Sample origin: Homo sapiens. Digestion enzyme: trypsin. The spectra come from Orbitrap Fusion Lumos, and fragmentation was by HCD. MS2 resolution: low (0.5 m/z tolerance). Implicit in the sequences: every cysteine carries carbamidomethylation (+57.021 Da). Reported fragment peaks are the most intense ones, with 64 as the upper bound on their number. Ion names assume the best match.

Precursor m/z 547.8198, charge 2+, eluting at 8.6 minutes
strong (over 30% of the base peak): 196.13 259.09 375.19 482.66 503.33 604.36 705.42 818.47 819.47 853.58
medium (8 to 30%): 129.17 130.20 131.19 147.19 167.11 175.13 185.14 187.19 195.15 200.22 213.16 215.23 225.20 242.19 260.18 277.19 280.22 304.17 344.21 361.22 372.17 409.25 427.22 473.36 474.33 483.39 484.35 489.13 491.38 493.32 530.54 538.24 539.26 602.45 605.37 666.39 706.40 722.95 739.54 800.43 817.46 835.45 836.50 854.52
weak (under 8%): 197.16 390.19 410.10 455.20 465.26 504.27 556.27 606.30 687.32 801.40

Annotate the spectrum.
147.19 [y1]; 361.22 [y3]; 602.45 [y5]; 739.54 [y6]; 853.58 [y7]; 491.38 [y8++]; 242.19 [b2]; 493.32 [b4]; 835.45 [b7]; 129.17 [y1-H2O]; 836.50 [y7-NH3]; 225.20 [b2-NH3]; 817.46 [b7-H2O]; 818.47 [b7-NH3]; 465.26 [a4]; 819.47 [b7-NH3 isotope]; 854.52 [y7 isotope]

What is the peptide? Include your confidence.
IQNHIQTLK (firm)

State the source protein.
Dystrophin (DMD, P11532), residues 1053 to 1061.

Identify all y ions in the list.
y1, y3, y5, y6, y7 and y8.

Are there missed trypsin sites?
None present.

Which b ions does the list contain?
b2, b4 and b7.